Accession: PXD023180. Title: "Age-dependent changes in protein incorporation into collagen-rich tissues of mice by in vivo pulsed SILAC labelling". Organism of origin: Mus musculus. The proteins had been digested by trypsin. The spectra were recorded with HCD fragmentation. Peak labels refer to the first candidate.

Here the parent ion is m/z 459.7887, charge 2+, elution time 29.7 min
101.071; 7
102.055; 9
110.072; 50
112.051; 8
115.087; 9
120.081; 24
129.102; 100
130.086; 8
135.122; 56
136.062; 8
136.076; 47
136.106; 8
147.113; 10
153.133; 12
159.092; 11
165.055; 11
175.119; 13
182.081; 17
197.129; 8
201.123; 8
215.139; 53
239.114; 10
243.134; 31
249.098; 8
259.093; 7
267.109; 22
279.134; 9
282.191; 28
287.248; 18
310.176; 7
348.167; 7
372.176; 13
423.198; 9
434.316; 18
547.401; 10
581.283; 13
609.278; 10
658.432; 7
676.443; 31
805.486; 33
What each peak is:
153.133: y1
287.248: y2
434.316: y3
547.401: y4
676.443: y5
805.486: y6
243.134: b2
372.176: b3
135.122: y1-H2O
136.106: y1-NH3
658.432: y5-H2O
215.139: a2
102.055: E immonium
120.081: F immonium
Proposed peptides:
1) IEEIFK[Label:13C(6)]K[Label:13C(6)] (99%)
Elemental formula: C31[13C]12H71N9O12
Matched intensity: 42%
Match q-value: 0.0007
Protein's organism: Mus musculus
Order not shown by the fragments: none